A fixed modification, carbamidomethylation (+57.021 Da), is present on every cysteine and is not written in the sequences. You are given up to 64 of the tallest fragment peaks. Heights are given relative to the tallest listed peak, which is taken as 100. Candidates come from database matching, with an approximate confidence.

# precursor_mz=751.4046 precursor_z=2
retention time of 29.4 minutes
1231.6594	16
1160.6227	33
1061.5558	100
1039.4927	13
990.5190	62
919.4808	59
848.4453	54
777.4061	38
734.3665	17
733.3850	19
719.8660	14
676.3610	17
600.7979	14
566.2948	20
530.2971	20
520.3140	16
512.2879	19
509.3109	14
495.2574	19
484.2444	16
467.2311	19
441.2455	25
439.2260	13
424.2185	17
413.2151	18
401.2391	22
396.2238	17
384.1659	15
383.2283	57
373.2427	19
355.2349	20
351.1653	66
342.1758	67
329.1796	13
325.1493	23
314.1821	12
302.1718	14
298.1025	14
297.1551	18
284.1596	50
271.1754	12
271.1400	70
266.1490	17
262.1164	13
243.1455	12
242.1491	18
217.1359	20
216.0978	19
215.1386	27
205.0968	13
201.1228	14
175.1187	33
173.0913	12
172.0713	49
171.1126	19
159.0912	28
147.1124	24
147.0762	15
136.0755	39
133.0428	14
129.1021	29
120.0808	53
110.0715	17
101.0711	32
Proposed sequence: GNVAVAAAATSTEALR (confidence 98%)
Mass error: +3.3 ppm
Share of listed intensity explained: 46%
Bond coverage: 10 of 15
Neutral mass: 1500.795 Da
Order not fixed by the main ion series: G1-N2, S11-L15
Assignments: 171.1126 is internal-VA | 172.0713 is b2 | 173.0913 is internal-AT | 175.1187 is y1 | 242.1491 is internal-AVA | 243.1455 is a3 | 271.1400 is b3 | 271.1754 is y2-NH3 | 314.1821 is a4 | 325.1493 is b4-NH3 | 342.1758 is b4 | 424.2185 is b5-NH3 | 441.2455 is b5 | 495.2574 is b6-NH3 | 566.2948 is b7-NH3 | 676.3610 is y6 | 777.4061 is y7 | 848.4453 is y8 | 919.4808 is y9 | 990.5190 is y10 | 1061.5558 is y11 | 1160.6227 is y12 | 1231.6594 is y13

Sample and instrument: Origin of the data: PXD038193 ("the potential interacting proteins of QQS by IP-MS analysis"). Organism(s): Arabidopsis thaliana. Cleaved with trypsin. Instrument: LTQ (fragmentation by HCD).